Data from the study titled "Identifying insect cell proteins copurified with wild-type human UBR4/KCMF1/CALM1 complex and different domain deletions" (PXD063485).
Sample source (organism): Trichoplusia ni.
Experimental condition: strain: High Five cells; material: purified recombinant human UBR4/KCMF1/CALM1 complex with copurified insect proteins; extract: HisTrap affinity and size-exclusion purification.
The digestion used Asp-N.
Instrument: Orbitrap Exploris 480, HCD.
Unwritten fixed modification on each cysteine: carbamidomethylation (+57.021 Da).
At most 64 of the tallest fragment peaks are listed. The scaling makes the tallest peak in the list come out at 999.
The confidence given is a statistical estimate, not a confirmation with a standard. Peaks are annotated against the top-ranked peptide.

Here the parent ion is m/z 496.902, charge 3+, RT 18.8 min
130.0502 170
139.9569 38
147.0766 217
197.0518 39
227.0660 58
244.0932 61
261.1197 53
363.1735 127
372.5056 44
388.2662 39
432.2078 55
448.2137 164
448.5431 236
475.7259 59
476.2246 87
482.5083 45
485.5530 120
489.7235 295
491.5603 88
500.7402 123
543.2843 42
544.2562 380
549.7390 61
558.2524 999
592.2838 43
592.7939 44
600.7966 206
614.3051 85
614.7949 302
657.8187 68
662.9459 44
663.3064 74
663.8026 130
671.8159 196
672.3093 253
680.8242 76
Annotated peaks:
y1-NH3 130.0502
y1 147.0766
y2-NH3 244.0932
y2 261.1197
y8-NH3++ 475.7259
b8++ 489.7235
b9-NH3++ 549.7390
b9++ 558.2524
b10++ 614.7949
b11-NH3++ 663.3064
b11++ 671.8159
Leading candidate: DSYRNRGEHINQ
Estimated probability: 0.90
Next best: -
Modifications: none
Formula: C60H93N23O22
Calculated monoisotopic mass: 1487.6866 Da
Intensity explained: 49%
Backbone bonds with an ion: 4 of 11
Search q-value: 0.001
Observed mass: 1487.684 Da